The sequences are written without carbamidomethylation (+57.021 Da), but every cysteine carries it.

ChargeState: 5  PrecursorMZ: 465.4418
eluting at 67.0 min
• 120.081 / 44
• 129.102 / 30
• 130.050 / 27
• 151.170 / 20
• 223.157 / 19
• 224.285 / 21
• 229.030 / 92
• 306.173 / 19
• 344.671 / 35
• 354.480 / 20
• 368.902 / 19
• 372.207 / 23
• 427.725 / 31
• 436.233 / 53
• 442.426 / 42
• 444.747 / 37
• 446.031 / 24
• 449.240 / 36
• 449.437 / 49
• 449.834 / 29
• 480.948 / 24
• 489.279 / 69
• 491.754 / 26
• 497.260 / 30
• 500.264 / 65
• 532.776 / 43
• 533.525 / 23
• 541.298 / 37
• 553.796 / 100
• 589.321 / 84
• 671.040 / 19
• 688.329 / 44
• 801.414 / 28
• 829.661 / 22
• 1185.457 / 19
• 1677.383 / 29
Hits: {"KERESLQQM(ox)AEVTREGFRL": 0.90}
Modifications: oxidation on M9 | Formula: C97H163N31O33S | Monoisotopic mass: 2322.1750 Da | Error: -1.0 ppm | Intensity explained: 37% | Bonds covered: 6 of 18 | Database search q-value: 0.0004 | From protein: Glucosidase 2 subunit beta (PRKCSH, P14314) | Observed mass: 2322.173 Da
Labelled peaks:
489.279,y8^2+
553.796,y9^2+
589.321,y10^2+
372.207,b6^2+
436.233,b7^2+
500.264,b8^2+
427.725,b7-NH3^2+
491.754,b8-NH3^2+
120.081,F immonium

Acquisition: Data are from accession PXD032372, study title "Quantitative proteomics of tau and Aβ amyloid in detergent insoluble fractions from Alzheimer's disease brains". Source species: Homo sapiens. The sample: material: frontal cortex; clinical group: Alzheimer's disease. Protein digestion was performed with Lys-N. Spectra were acquired by HCD fragmentation; the instrument was Orbitrap Eclipse.